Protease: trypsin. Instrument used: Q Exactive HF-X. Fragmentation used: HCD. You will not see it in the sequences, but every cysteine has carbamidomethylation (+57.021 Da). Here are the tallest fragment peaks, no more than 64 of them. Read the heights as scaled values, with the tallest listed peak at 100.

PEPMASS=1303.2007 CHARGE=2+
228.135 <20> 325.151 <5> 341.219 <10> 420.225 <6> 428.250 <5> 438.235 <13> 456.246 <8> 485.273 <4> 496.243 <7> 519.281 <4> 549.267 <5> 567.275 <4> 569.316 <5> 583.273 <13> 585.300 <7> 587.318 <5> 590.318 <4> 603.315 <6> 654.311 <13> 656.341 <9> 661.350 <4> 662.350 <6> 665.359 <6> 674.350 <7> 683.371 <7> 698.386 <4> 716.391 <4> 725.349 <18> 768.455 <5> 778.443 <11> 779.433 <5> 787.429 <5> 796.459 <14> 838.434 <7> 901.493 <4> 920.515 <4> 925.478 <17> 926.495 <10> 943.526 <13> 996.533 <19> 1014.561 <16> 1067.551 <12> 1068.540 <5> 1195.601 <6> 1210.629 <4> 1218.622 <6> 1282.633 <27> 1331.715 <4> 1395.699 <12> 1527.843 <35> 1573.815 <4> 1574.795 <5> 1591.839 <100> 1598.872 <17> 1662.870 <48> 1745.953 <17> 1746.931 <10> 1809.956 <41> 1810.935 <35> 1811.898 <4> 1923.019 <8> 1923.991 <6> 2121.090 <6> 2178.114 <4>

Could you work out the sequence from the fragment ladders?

Precursor record: m/z 1303.2007 | charge 2+ | neutral mass 2604.387 Da.

Reading the y ions from the C-terminus, with water plus a proton (19.018) as the start:
y ion 496.243: +477.225 = an unassigned stretch
y ion 583.273: +87.030 = S
y ion 654.311: +71.038 = A
y ion 725.349: +71.038 = A
y ion 838.434: +113.085 = L/I
y ion 925.478: +87.044 = S
y ion 1067.551: +142.073 = tentatively A + A
y ion 1195.601: +128.050 = Q
y ion 1282.633: +87.032 = S
y ion 1395.699: +113.066 = L/I
y ion 1591.839: +196.140 = possibly P + V
y ion 1662.870: +71.031 = A
y ion 1809.956: +147.086 = F
Taking the last y ion from MH+ leaves 795.44 = an unassigned stretch

b series from the N-terminal end, starting value H+ (1.007):
b2 228.135: +227.128 = possibly A + R, or L/I + N, or Q + V
b3 341.219: +113.084 = L/I
b4 428.250: +87.031 = S
b5 485.273: +57.023 = G
b7 683.371: +198.098 = possibly P + T
b8 796.459: +113.088 = L/I
b9 943.526: +147.067 = F
b10 1014.561: +71.035 = A

Putting the steps together: {227.128}LSG{198.098}LFA{196.140}LSQ{142.073}SLAAS{477.225}. This is not a full sequence. Any L could be I.

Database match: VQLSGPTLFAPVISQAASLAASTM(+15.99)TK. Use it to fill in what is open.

227.128 Da is VQ, whose residues add up to 227.127.
198.098 Da is PT, whose residues add up to 198.100.
196.140 Da is PV, whose residues add up to 196.121.
142.073 Da is AA, whose residues add up to 142.074.
477.225 Da is TM(+15.99)TK, whose residues add up to 477.226.
Peptide mass: 2604.383 Da (calculated).

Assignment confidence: 99%
Explained peaks:
496.243,y4
583.273,y5
654.311,y6
725.349,y7
838.434,y8
925.478,y9
1067.551,y11
1195.601,y12
1282.633,y13
1395.699,y14
1591.839,y16
1662.870,y17
1809.956,y18
1923.019,y19
228.135,b2
341.219,b3
428.250,b4
485.273,b5
683.371,b7
796.459,b8
943.526,b9
1014.561,b10
519.281,y5-CH4SO
590.318,y6-CH4SO
661.350,y7-CH4SO
1331.715,y14-CH4SO
1527.843,y16-CH4SO
1573.815,y16-H2O
1574.795,y16-NH3
1598.872,y17-CH4SO
1745.953,y18-CH4SO
665.359,b7-H2O
778.443,b8-H2O
779.433,b8-NH3
926.495,b9-NH3